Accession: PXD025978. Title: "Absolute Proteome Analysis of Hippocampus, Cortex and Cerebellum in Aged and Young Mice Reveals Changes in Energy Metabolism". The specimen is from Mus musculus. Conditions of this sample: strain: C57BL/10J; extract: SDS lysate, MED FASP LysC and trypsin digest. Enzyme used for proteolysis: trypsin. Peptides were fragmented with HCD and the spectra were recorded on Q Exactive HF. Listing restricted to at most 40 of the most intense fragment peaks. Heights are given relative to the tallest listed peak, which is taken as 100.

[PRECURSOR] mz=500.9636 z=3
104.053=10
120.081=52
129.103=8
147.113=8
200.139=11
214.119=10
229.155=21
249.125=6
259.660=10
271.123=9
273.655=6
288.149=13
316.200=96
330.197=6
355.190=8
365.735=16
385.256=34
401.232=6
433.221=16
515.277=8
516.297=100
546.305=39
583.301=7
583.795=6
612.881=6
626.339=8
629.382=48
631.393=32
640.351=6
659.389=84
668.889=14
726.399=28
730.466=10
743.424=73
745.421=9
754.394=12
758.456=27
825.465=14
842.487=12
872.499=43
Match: FERLIVNLMRPL
Confidence in the match: 99%
Modifications: none
Formula: C69H117N19O16S
Explained intensity: 77%
Bond coverage: 9 of 11
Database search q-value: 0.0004
Precursor neutral mass: 1499.869 Da
Peptide ends: one end was not made by the enzyme
Marked peaks: 229.16 = y2 | 385.26 = y3 | 516.30 = y4 | 629.38 = y5 | 743.42 = y6 | 842.49 = y7 | 612.88 = y10 2+ | 433.22 = b3 | 546.31 = b4 | 273.66 = b4 2+ | 659.39 = b5 | 330.20 = b5 2+ | 758.46 = b6 | 872.50 = b7 | 726.40 = y6-NH3 | 825.47 = y7-NH3 | 668.89 = y11-NH3 2+ | 249.13 = a2 | 631.39 = a5 | 730.47 = a6 | 214.12 = internal-VN | 288.15 = internal-MR | 401.23 = internal-LMR | 515.28 = internal-NLMR | 104.05 = immonium M | 120.08 = immonium F